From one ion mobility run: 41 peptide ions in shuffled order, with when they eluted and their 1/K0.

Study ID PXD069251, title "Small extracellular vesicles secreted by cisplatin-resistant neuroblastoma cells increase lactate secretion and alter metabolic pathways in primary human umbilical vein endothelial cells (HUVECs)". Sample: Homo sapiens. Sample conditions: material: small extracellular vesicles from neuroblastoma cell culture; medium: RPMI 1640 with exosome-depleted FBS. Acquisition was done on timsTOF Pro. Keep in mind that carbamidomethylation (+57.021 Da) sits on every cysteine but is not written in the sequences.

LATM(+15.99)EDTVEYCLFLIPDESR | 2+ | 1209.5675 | 50.6 min | 1.275
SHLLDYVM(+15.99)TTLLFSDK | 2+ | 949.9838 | 47.7 min | 1.154
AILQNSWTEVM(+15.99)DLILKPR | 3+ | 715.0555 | 52.3 min | 0.972
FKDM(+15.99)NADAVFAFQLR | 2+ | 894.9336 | 37.5 min | 1.116
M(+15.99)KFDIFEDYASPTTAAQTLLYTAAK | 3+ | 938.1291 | 52.4 min | 1.037
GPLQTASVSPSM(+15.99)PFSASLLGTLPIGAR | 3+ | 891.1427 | 53.0 min | 1.157
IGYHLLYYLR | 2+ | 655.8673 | 36.5 min | 0.977
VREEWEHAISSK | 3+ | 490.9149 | 14.8 min | 0.792
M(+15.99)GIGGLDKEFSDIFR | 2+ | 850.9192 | 44.1 min | 1.110
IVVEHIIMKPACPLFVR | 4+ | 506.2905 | 36.4 min | 0.880
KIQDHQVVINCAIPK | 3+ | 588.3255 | 19.8 min | 0.871
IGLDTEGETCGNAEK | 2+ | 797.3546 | 18.2 min | 1.026
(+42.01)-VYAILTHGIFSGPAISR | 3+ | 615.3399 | 52.6 min | 0.928
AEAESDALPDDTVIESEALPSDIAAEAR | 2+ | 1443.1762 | 45.5 min | 1.361
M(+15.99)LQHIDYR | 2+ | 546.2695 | 12.3 min | 0.898
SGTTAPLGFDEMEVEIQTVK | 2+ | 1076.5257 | 46.5 min | 1.212
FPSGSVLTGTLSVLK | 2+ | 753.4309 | 46.3 min | 1.046
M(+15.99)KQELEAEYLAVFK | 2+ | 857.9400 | 37.2 min | 1.134
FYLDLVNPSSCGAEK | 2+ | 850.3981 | 39.4 min | 1.093
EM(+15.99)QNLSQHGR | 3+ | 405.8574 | 8.6 min | 0.731
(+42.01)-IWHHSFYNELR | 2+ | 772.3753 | 34.0 min | 1.049
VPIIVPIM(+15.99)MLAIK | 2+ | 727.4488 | 55.7 min | 1.013
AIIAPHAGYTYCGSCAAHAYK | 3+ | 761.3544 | 20.0 min | 1.045
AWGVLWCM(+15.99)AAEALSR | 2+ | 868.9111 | 51.6 min | 1.096
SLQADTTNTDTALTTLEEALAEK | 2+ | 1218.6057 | 52.2 min | 1.304
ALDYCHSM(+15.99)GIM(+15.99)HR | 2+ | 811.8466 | 11.4 min | 1.063
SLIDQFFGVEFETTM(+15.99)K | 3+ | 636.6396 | 55.5 min | 0.890
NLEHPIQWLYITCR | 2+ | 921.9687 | 40.7 min | 1.147
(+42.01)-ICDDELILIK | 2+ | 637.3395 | 46.8 min | 1.000
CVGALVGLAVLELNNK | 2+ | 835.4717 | 52.2 min | 1.179
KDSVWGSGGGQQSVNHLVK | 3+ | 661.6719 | 19.1 min | 0.862
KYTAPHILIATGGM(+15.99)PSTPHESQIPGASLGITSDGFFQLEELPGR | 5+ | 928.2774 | 47.0 min | 1.183
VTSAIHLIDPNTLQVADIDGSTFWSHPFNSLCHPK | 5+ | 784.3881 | 50.6 min | 1.022
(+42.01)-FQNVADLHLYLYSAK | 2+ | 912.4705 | 47.5 min | 1.191
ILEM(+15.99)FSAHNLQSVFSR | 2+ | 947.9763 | 39.8 min | 1.195
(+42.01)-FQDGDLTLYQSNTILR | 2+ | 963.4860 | 48.4 min | 1.153
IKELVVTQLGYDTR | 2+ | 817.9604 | 30.0 min | 1.111
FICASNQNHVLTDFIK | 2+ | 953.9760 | 35.1 min | 1.214
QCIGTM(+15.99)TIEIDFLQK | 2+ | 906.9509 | 43.3 min | 1.136
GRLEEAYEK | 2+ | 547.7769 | 10.3 min | 0.879
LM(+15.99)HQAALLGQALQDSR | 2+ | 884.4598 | 26.4 min | 1.107